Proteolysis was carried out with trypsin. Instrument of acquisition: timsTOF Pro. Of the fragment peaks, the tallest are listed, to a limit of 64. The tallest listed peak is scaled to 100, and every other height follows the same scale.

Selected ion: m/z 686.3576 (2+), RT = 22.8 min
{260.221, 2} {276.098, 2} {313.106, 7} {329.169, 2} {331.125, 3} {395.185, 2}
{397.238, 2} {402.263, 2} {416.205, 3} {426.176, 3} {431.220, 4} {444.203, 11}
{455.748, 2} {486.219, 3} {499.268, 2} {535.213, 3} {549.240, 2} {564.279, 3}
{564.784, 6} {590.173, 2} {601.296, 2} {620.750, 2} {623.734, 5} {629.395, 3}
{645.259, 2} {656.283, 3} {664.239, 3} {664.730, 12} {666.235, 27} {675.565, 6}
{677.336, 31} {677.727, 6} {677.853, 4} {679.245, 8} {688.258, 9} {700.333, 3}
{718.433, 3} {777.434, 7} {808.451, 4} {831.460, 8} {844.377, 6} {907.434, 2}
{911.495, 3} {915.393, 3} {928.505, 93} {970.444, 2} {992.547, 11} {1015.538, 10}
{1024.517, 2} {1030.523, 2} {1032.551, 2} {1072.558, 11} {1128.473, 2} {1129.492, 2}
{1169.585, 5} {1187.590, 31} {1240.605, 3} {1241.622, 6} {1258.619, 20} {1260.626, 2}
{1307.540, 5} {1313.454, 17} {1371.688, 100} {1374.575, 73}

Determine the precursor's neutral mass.
The expression (m/z − 1.00728) × 2 evaluates to 1370.701 Da.

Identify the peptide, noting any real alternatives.
IADGSPDSINAALK (prob. 99%)

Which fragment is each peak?
331.125 (internal ADGS), 444.203 (b5), 455.748 (y9-H2O++), 499.268 (y10-H2O++), 629.395 (y6), 656.283 (b7), 831.460 (y8), 928.505 (y9), 970.444 (b10), 1015.538 (y10), 1072.558 (y11), 1169.585 (y12-H2O), 1187.590 (y12), 1240.605 (y13-H2O), 1258.619 (y13)

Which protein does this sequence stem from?
FAD-binding domain-containing protein (PDIGIT_LOCUS7827, A0A9W4XJZ8), residues 347 to 360.

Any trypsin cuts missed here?
Count: 0.

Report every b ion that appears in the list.
b5, b7 and b10.

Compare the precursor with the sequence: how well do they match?
m/z (calc) = 686.3594; error = -2.6 ppm.